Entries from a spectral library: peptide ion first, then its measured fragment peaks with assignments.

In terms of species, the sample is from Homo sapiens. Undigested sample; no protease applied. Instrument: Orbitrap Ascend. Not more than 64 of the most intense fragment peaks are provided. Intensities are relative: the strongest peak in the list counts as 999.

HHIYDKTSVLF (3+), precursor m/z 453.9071
110.071 47 (H immonium);
120.081 293 (F immonium);
129.103 30;
132.102 35;
136.076 32 (Y immonium);
141.102 15;
147.048 26;
166.087 160 (y1);
183.149 14;
184.073 25;
209.165 142;
210.149 104;
213.161 15;
226.192 60;
227.037 14;
235.119 20;
238.066 33;
242.061 24;
243.135 19;
247.131 15 (a2);
251.151 17;
258.099 37;
270.146 15;
275.126 115 (b2);
279.172 20 (y2);
313.165 35;
314.045 21;
326.280 29;
336.228 99;
360.080 16;
363.301 25;
370.199 29 (b3-H2O);
388.210 39 (b3);
393.070 17;
401.159 14;
417.207 21;
417.324 24;
430.215 18;
435.333 999;
436.118 15;
439.220 25 (b7-H2O++);
440.298 27;
482.734 17 (b8-H2O++);
517.270 16;
518.775 25;
532.269 36 (b9-H2O++);
534.231 26;
551.274 22 (b4);
598.317 14;
629.303 21;
647.318 18;
666.303 38 (b5);
683.328 53;
706.372 15;
776.370 19;
779.437 19;
789.436 15;
794.397 22 (b6);
859.426 15;
1035.537 24;
1053.550 94 (a9);
1081.545 59 (b9);
1166.635 52;
1222.168 15
Estimated confidence: confident

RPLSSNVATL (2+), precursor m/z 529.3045
120.081 60;
129.102 20;
132.102 55 (y1);
136.076 39;
145.097 30 (int. AT-CO);
147.076 13;
165.102 10;
173.092 40 (int. AT);
182.081 13;
187.144 46;
197.129 25;
215.139 40 (y2-H2O);
217.134 11;
219.134 10;
233.150 291 (y2);
240.170 14;
243.134 64;
254.162 12 (b2);
260.111 10;
276.135 14;
286.176 94 (y3-H2O);
304.187 16 (y3);
319.176 19 (b6-H2O++);
328.180 25 (b6++);
363.716 28;
414.208 13;
446.239 19;
497.795 10;
511.294 14;
541.311 14 (b5);
553.268 22;
586.003 11;
627.356 15 (a6);
633.349 15;
655.353 419 (b6);
662.291 29;
695.341 15;
698.399 20;
709.404 14;
726.426 192 (a7);
754.421 679 (b7);
777.379 21;
796.395 28;
797.470 140;
807.450 11 (b8-H2O);
808.432 18 (b8-NH3);
813.422 63;
825.459 999 (b8);
880.499 58;
882.476 27;
883.464 11;
891.409 43;
898.511 25 (a9);
908.498 150 (b9-H2O);
910.477 192;
925.445 24;
926.514 348 (b9);
993.583 48;
1022.564 53;
1039.591 525;
1057.544 202
Estimated confidence: confident